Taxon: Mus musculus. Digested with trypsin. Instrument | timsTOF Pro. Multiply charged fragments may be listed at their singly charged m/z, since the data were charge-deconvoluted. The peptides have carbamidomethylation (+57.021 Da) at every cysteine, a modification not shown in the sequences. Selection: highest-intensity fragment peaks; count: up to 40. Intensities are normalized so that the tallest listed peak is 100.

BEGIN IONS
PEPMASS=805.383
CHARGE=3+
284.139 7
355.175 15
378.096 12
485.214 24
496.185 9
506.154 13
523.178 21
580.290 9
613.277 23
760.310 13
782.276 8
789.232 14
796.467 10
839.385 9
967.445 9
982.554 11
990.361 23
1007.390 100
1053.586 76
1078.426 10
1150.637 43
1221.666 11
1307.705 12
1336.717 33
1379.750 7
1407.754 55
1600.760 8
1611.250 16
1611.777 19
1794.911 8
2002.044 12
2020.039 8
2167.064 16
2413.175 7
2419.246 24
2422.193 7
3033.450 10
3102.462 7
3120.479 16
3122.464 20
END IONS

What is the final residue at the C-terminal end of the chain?
It is aspartate (D).

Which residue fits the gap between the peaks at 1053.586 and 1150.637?
The two peaks differ by 97.051; this matches proline (P), residue mass 97.053.

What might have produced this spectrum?
#1 SLLVVHFWAPWAPQCVQM[Oxidation]ND, 99%

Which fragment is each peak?
284.139 → int PW
355.175 → int WAP
378.096 → y3-NH3
485.214 → int PQCV
506.154 → y4-NH3
523.178 → y4
580.290 → int PWAPQ
613.277 → int PQCVQ
760.310 → int PQCVQM[Oxidation]
782.276 → y6
796.467 → b7
982.554 → b8
990.361 → y8-NH3
1007.390 → y8
1053.586 → b9
1078.426 → y9
1150.637 → b10
1336.717 → b11
1407.754 → b12
2020.039 → b17
2167.064 → b18

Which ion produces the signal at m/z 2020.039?
The m/z 2020.039 peak is b17, meaning the first 17 residues (SLLVVHFWAPWAPQCVQ), charge 1+.

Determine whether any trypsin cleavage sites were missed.
Zero missed sites.

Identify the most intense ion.
m/z 1007.390 is identified as y8, representing the last 8 residues (PQCVQMND), charge 1+.

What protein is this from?
Glutaredoxin-3 (Glrx3, Q9CQM9), residues 34 to 53.